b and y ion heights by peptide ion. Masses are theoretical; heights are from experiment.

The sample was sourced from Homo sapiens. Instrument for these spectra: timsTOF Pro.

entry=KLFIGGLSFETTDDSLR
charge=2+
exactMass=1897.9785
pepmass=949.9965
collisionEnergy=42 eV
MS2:
{490.262, 978} = y4
{502.339, 691} = b4
{616.382, 659} = b6
{729.466, 999} = b7
{807.384, 701} = y7
{936.427, 819} = y8
{963.566, 330} = b9
{1083.495, 691} = y9
{1170.527, 351} = y10
{1397.654, 691} = y13

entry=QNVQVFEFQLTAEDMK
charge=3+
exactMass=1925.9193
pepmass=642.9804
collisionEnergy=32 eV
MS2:
{342.177, 628} = b3
{470.236, 454} = b4
{522.223, 825} = y4
{569.304, 560} = b5
{593.260, 696} = y5
{694.308, 674} = y6
{716.373, 999} = b6
{807.392, 833} = y7
{845.415, 462} = b7
{935.450, 462} = y8
{992.484, 166} = b8
{1120.542, 477} = b9

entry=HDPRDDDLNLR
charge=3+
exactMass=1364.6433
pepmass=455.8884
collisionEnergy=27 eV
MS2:
{253.093, 60} = b2
{288.203, 34} = y2
{368.654, 59} = b6^2
{402.246, 33} = y3
{426.168, 70} = b7^2
{482.710, 67} = b8^2
{506.247, 43} = b4
{508.760, 57} = y8^2
{515.330, 211} = y4
{539.731, 61} = b9^2
{557.286, 999} = y9^2
{614.799, 65} = y10^2
{630.357, 45} = y5
{745.384, 98} = y6
{851.328, 35} = b7
{860.411, 35} = y7
{964.412, 41} = b8

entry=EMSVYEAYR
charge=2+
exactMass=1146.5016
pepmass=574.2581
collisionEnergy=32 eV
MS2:
{338.182, 873} = y2
{409.219, 999} = y3
{538.262, 636} = y4
{701.325, 559} = y5
{800.394, 370} = y6
{887.426, 293} = y7
{1018.466, 489} = y8

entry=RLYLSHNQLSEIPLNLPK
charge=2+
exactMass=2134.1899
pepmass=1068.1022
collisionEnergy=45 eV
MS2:
{471.293, 950} = y4
{633.372, 999} = b5
{681.429, 407} = y6
{794.513, 913} = y7
{1123.672, 740} = y10

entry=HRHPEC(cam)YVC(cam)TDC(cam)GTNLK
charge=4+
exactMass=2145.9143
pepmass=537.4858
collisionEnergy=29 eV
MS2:
{260.197, 300} = y2
{294.167, 223} = b2
{329.164, 351} = b5^2
{374.240, 359} = y3
{404.187, 168} = y7^2
{409.180, 999} = b6^2
{431.226, 461} = b3
{454.711, 388} = y8^2
{475.287, 388} = y4
{490.711, 428} = b7^2
{532.309, 249} = y5
{540.246, 553} = b8^2
{620.261, 443} = b9^2
{657.322, 556} = b5
{670.785, 406} = b10^2
{692.340, 329} = y6
{728.298, 443} = b11^2
{807.367, 380} = y7
{810.329, 135} = y13^2
{817.352, 220} = b6
{908.414, 402} = y8
{980.416, 373} = b7
{1079.484, 227} = b8

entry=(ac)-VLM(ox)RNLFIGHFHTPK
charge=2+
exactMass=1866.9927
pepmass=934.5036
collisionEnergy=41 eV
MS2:
{558.307, 454} = b4
{932.502, 768} = b7
{936.505, 999} = y8
{1102.608, 694} = b9
{1310.700, 702} = y11

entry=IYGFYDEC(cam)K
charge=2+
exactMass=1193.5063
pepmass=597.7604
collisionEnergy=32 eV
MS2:
{277.155, 216} = b2
{307.143, 251} = y2
{334.176, 163} = b3
{436.186, 127} = y3
{551.213, 394} = y4
{714.276, 560} = y5
{861.345, 150} = y6
{918.366, 999} = y7
{1048.408, 138} = b8
{1081.430, 59} = y8

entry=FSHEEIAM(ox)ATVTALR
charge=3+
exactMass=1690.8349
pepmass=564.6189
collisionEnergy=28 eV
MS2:
{235.108, 230} = b2
{288.203, 287} = y2
{359.240, 456} = y3
{460.288, 613} = y4
{475.260, 440} = y9^2
{481.208, 999} = b8^2
{501.209, 456} = b4
{559.356, 434} = y5
{567.250, 223} = b10^2
{616.784, 402} = b11^2
{630.252, 402} = b5
{660.404, 632} = y6
{667.308, 175} = b12^2
{731.441, 945} = y7
{743.336, 290} = b6
{772.891, 409} = y14^2
{814.373, 444} = b7
{878.476, 169} = y8
{949.514, 370} = y9
{961.408, 144} = b8
{1032.446, 300} = b9

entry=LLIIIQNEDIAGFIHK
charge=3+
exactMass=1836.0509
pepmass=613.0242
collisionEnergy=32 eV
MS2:
{227.175, 831} = b2
{515.272, 190} = y9^2
{544.324, 999} = y4
{601.346, 503} = y5
{636.323, 518} = y11^2
{672.383, 445} = y6
{692.865, 744} = y12^2
{785.467, 773} = y7
{805.949, 759} = y14^2
{900.494, 678} = y8
{1029.536, 729} = y9
{1143.579, 576} = y10
{1271.638, 474} = y11

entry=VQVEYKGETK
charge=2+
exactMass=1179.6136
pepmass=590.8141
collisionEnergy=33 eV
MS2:
{248.160, 483} = y2
{434.225, 505} = y4
{562.320, 423} = y5
{725.383, 337} = y6
{804.425, 247} = b7
{854.425, 999} = y7
{933.468, 355} = b8
{953.494, 337} = y8

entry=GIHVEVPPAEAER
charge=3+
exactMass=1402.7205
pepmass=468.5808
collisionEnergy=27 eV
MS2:
{308.172, 538} = b3
{318.179, 830} = b6^2
{336.669, 970} = y6^2
{375.199, 345} = y3
{385.196, 689} = y7^2
{407.240, 683} = b4
{434.730, 783} = y8^2
{504.241, 806} = y4
{536.283, 491} = b5
{575.278, 590} = y5
{635.351, 683} = b6
{672.331, 999} = y6
{769.384, 421} = y7
{900.494, 53} = b9